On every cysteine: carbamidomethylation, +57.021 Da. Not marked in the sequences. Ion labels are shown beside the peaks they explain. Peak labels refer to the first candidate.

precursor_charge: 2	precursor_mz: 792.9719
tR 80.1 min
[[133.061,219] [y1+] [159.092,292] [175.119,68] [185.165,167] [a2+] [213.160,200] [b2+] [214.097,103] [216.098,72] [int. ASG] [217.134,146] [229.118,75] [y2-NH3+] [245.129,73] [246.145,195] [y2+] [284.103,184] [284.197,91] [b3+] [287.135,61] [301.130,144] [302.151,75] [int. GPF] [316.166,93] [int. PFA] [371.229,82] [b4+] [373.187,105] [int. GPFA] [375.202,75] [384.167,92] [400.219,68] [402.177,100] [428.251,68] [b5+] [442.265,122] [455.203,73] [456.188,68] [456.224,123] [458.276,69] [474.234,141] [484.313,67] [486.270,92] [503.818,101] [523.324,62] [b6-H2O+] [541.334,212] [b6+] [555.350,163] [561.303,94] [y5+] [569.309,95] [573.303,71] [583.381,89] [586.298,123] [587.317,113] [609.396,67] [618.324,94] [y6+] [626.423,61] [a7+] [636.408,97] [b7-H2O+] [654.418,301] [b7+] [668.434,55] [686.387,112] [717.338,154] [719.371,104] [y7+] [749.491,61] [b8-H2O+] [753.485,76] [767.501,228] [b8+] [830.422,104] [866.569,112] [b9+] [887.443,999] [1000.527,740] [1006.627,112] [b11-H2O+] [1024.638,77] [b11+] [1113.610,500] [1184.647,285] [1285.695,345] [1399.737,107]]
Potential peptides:
1. VLASGLLLVTGPFALN (0.99)
Monoisotopic mass: 1583.9287 Da
Intensity explained: 32%
Bonds covered: 12 of 15
From protein: Large ribosomal subunit protein eL6 (RpL6, Q9V9W3)
Position in protein: 137-152
Measured neutral mass: 1583.929 Da
Specificity: one end was not made by the enzyme

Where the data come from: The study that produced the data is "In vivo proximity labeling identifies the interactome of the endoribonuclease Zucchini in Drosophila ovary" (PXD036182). Derived from Drosophila melanogaster. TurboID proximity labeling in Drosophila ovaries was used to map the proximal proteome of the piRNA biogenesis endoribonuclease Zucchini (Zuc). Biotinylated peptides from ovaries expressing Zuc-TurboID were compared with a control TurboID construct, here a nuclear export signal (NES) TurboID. Sample conditions: material: ovary; genotype: transgenic Zucchini-TurboID; treatment: bait: Zucchini-TurboID; extract: streptavidin-enriched biotinylated peptides. Peptides were generated by digestion with trypsin. The mass spectrometer used was Orbitrap Eclipse, with HCD as the fragmentation method.